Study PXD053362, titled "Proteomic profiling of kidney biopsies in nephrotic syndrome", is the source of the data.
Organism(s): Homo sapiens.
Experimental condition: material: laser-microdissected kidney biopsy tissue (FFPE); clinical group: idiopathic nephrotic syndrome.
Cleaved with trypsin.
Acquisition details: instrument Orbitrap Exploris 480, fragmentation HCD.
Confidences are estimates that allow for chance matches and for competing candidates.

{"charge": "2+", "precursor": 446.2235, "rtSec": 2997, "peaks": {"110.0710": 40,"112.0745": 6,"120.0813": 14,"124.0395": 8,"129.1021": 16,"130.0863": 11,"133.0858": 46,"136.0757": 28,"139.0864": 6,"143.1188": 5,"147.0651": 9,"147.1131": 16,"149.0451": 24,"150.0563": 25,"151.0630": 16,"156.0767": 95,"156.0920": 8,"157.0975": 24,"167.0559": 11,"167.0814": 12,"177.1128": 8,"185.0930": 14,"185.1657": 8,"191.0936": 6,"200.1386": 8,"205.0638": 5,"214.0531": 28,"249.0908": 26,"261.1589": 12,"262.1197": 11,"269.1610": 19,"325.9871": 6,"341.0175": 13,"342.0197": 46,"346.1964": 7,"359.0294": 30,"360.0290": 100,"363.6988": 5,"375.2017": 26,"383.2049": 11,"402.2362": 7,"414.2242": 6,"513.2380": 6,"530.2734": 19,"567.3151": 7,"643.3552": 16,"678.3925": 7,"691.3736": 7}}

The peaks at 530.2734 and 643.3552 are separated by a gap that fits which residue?
Gap 113.0818: leucine or isoleucine (L/I), residue mass 113.0841.

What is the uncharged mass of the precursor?
Using (m/z − 1.00728) × 2, the mass is 890.432 Da.

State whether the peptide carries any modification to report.
Yes. Modification(s): oxidation on M2.

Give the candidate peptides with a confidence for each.
TM(ox)LFNIH
Match probability: 99%
Alternatives: none found

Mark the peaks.
immonium H 110.0710, immonium F 120.0813, y1 156.0767, b2-CH4SO 185.0930, b2 249.0908, y2 269.1610, int LFN 375.2017, y3 383.2049, precursor-CH4SO^2 414.2242, y4 530.2734, y5 643.3552